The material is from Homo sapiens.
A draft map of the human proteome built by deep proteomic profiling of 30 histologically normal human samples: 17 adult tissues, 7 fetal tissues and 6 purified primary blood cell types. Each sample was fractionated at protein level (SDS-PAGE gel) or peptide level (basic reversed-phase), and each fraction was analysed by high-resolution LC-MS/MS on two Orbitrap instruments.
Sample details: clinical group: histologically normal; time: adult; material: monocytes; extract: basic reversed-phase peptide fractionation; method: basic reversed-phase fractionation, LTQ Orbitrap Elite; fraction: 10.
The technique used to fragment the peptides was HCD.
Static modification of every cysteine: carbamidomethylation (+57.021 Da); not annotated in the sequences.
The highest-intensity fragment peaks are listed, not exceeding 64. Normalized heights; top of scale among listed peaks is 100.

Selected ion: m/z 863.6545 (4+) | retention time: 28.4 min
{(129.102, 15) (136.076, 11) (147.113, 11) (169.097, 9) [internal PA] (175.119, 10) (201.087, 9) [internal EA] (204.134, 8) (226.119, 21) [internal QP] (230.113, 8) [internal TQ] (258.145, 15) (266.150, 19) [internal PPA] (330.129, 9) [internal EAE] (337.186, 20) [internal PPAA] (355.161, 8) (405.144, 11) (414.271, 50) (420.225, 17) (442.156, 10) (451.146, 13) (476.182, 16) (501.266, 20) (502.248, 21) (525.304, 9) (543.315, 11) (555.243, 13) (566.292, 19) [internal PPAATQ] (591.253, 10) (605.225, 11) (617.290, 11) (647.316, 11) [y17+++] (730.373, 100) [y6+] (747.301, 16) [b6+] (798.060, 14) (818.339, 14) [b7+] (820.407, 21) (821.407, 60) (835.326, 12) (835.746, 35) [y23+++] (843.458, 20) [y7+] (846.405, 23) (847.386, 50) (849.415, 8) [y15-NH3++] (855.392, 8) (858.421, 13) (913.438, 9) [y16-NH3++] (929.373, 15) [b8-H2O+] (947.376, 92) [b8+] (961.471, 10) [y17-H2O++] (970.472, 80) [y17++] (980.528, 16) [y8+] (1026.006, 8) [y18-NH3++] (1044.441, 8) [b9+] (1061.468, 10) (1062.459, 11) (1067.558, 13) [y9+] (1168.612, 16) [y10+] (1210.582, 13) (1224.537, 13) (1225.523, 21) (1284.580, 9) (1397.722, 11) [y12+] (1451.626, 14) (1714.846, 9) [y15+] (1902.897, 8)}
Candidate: KCEAEEAEPPAATQPQTSETQTSHLPESERI
Est. probability: 90%
Modified residues: only the fixed ones
Formula: C142H227N41O57S
Mass error: +1.3 ppm
Intensity explained: 50%
Neutral mass: 3450.589 Da
Stretches of unproven order: K1-E6, P10-Q14, P15-Q16, T17-E19, T20-Q21, P26-I31